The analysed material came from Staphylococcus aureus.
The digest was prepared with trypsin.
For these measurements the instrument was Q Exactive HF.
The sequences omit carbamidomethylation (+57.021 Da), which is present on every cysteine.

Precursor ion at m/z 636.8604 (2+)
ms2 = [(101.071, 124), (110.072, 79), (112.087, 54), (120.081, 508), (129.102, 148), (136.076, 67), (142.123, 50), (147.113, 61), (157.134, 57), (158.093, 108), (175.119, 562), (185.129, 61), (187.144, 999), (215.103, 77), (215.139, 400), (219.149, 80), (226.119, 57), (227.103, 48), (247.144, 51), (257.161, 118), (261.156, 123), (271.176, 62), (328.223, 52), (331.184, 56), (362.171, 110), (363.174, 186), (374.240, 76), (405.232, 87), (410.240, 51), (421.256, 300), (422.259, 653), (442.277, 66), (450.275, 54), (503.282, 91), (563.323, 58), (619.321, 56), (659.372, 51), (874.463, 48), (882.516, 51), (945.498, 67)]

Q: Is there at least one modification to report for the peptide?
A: Negative.

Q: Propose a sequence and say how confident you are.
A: TIIANTGVEINK
Certainty: secure, 99%

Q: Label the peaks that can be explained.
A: 147.113 [y1 +K] | 261.156 [y2 +N] | 374.240 [y3 +I] | 503.282 [y4 +E] | 659.372 [y6 +GV] | 874.463 [y8 +NT] | 945.498 [y9 +A] | 215.139 [b2 +TI] | 328.223 [b3 +I] | 129.102 [y1-18] | 187.144 [a2]